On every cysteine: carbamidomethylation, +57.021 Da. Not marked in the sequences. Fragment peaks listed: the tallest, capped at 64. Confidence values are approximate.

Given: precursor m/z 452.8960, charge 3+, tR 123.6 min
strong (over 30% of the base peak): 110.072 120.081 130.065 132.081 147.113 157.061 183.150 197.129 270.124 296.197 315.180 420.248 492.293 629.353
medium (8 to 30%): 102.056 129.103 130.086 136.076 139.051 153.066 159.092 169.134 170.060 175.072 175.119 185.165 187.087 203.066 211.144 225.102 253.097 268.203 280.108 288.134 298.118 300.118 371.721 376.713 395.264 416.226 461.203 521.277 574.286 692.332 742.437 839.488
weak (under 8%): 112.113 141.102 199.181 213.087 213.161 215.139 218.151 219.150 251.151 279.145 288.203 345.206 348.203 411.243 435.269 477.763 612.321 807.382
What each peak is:
175.119  y(1)+ +R
288.203  y(2)+ +L
435.269  y(3)+ +F
492.293  y(4)+ +G
629.353  y(5)+ +H
315.180  y(5)++
742.437  y(6)+ +I
371.721  y(6)++
839.488  y(7)+ +P
420.248  y(7)++
477.763  y(8)++ +D
521.277  y(9)++ +S
612.321  y(5)-NH3+
298.118  b(2)-H2O+
102.056  a(1)+
288.134  a(2)+
175.072  int SD-CO
183.150  int PI-CO
203.066  int SD
211.144  int PI
213.087  int DP
251.151  int IH
300.118  int SDP
348.203  int PIH
110.072  H immonium
120.081  F immonium
159.092  W immonium
Hits:
1. EWSDPIHGFLR	almost certain
Modifications: none
Formula: C63H89N17O17
Theoretical neutral mass: 1355.6622 Da
Bonds covered: 9 of 10
Source protein: Probable glycerol-3-phosphate acyltransferase, mitochondrial (acl-6, Q22949)
Stretches of unproven order: E1-W2

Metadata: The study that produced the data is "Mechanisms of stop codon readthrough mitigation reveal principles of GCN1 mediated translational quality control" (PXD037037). Species listed for the study: Caenorhabditis elegans and Homo sapiens. The peptides result from digestion with trypsin. MS/MS on Q Exactive HF, fragmentation by HCD.